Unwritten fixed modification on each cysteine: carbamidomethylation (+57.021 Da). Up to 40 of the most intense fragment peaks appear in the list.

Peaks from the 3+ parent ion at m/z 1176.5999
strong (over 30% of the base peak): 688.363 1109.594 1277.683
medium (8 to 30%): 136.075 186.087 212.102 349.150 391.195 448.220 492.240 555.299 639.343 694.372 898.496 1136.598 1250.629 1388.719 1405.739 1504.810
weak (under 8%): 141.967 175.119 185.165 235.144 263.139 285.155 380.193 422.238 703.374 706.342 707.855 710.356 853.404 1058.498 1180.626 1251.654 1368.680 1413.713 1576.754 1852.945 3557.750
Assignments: 175.119 [y1]; 391.195 [y3]; 492.240 [y4]; 688.363 [y6]; 898.496 [y8]; 1109.594 [y10]; 555.299 [y10^2]; 1180.626 [y11]; 1277.683 [y12]; 639.343 [y12^2]; 1405.739 [y13]; 703.374 [y13^2]; 1504.810 [y14]; 1852.945 [y17]; 706.342 [b7]; 853.404 [b8]; 1136.598 [b11]; 1250.629 [b12]; 1413.713 [b13]; 1576.754 [b14]; 1388.719 [y13-NH3]; 694.372 [y13-H2O^2]; 185.165 [a2]; 186.087 [internal GQ]; 212.102 [internal PN]; 235.144 [internal YV-CO]; 263.139 [internal YV]; 285.155 [internal GLN]; 349.150 [internal GQY]; 380.193 [internal PAPN]; 422.238 [internal PNPL]; 448.220 [internal GLNY]; 136.075 [imm. Y]
Candidates, best first: {"LVAGSYDFLGLNYYVGQYVQPAPNPLPVTSER": 0.99}
Calculated mass: 3526.7773 Da; Error: +0.2 ppm; Bonds covered: 17 of 31; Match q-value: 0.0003; Order taken from the database: L1-D7, L9-L11, G16-Y18, P23-N24, P25-L26, P27-V28, S30-E31

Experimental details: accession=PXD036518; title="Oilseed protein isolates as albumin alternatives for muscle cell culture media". Experimental condition: organism: Brassica napus; material: rapeseed protein isolate; extract: alkaline extraction, acid precipitation, soluble at pH 7.2, ultrafiltration 3 kDa. The proteins had been digested by trypsin. The instrument in this experiment was Orbitrap Exploris 480; ions were fragmented by HCD.